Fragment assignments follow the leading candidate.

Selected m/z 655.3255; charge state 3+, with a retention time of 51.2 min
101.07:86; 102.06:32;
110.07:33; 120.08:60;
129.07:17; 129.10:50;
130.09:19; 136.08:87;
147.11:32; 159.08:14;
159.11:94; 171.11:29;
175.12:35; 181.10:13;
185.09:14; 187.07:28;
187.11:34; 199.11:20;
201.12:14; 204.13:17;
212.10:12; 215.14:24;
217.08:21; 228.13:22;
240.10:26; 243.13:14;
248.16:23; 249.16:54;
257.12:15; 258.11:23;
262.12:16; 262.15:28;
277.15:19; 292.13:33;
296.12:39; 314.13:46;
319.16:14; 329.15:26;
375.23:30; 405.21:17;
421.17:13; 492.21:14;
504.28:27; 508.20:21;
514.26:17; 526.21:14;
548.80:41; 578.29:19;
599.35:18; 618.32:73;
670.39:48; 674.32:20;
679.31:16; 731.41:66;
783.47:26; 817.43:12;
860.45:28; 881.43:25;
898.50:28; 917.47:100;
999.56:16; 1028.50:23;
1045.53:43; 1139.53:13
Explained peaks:
101.07 → Imm-Q
102.06 → Imm-E
136.08 → Imm-Y
175.12 → y(1)
249.16 → a(2)
262.15 → y(2)
277.15 → b(2)
329.15 → QEA internal
375.23 → y(3)
405.21 → b(3)
421.17 → YQE internal
492.21 → YQEA internal
504.28 → y(4)
514.26 → y(9)-H2O++
578.29 → y(10)-H2O++
618.32 → y(5)
674.32 → b(6)-H2O
731.41 → y(6)
860.45 → y(7)
917.47 → y(8)
1028.50 → y(9)-NH3
1045.53 → y(9)
Top hit: IYQEASVQQGELNELSR
Estimated confidence: 90%
Mods: none; Elemental formula: C83H134N24O31; Backbone bonds with an ion: 11 of 16; Organism: Drosophila melanogaster; Observed mass: 1962.955 Da

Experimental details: Source organism: Drosophila melanogaster. Peptides were produced with trypsin as the protease. Which instrument and fragmentation? Q Exactive and HCD.